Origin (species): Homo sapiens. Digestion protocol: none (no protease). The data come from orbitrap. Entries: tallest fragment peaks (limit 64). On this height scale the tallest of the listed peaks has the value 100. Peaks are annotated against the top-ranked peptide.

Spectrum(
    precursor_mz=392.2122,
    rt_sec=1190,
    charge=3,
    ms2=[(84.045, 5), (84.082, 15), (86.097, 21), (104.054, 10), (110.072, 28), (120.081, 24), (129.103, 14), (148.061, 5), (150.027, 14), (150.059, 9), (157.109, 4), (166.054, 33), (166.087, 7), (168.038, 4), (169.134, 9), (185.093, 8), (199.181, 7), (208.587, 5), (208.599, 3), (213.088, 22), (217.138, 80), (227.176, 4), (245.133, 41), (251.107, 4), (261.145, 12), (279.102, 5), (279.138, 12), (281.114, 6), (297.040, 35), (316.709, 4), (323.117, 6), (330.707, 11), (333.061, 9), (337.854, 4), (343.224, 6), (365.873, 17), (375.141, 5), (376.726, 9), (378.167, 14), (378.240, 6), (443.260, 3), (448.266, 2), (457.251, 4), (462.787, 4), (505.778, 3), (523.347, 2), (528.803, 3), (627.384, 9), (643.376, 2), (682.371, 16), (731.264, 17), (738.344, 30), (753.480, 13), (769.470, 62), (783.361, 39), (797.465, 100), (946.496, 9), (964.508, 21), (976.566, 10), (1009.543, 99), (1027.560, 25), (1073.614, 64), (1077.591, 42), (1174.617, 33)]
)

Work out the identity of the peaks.
- y1 +F, 166.087
- y2 +D, 281.114
- y3 +P, 378.167
- b4, 523.347
- b5^2 +H, 330.707
- b6 +H, 797.465
- b8 +PD, 1009.543
- b5-NH3, 643.376
- a6, 769.470
- Imm-L/I, 86.097
- Imm-H, 110.072
- Imm-F, 120.081

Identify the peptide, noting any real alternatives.
RPIRHHPDF
Estimated probability: 99%